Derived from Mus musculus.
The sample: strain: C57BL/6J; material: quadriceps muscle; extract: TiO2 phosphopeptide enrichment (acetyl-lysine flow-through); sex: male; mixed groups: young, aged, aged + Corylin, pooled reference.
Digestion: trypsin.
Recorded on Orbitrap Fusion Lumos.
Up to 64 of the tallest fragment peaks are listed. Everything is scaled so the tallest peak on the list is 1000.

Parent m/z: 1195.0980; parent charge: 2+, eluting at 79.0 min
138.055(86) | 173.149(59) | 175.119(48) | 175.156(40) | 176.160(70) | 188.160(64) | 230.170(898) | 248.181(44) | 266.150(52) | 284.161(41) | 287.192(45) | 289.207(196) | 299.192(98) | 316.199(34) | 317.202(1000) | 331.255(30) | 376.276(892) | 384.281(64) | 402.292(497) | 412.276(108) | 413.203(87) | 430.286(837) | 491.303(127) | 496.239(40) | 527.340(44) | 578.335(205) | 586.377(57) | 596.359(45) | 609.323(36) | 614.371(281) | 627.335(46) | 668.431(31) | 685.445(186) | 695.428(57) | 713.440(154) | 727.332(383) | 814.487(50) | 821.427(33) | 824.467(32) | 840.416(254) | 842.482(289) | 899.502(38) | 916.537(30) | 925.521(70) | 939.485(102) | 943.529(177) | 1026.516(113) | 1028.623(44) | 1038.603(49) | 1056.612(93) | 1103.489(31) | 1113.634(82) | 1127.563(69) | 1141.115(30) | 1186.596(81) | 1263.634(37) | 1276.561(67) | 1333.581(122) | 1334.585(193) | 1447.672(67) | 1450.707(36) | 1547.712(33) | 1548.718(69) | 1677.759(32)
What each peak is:
y1 376.276
y2 491.303
y3 578.335
y4 727.332
y5 840.416
y6 939.485
y7 1026.516
y8 1127.563
y9 1276.561
y10 1333.581
y12 1547.712
b1 317.202
b2 430.286
b3 527.340
b4 614.371
b5 713.440
b6 842.482
b7 943.529
b8 1056.612
b9 1113.634
b12 1450.707
b2-H2O 412.276
b4-H2O 596.359
b5-H2O 695.428
b6-H2O 824.467
b7-H2O 925.521
b8-H2O 1038.603
a1 289.207
a2 402.292
a4 586.377
a5 685.445
a6 814.487
a8 1028.623
precursor-NH3^2+ 1186.596
internal PSV-H2O 266.150
internal PSV 284.161
internal PSVE 413.203
internal PSVETL 627.335
intact tag 230.170
y10 isotope 1334.585
Matches:
1. [+229.1629]-SLPSVETLGC[+45.9877]TSVIC[+45.9877]SDK[+229.1629] - firm
PTMs: a TMT 6/10/11-plex tag on the N-terminus, methylthio (MMTS) blocking on C10, methylthio (MMTS) blocking on C15 and a TMT 6/10/11-plex tag on K18 | Chemical formula: C94[13C]8H175N21[15N]2O33S4 | Precursor mass error: -0.0 ppm | Share of listed intensity explained: 88% | Cleavages seen: 17 of 17 | Observed mass: 2388.181 Da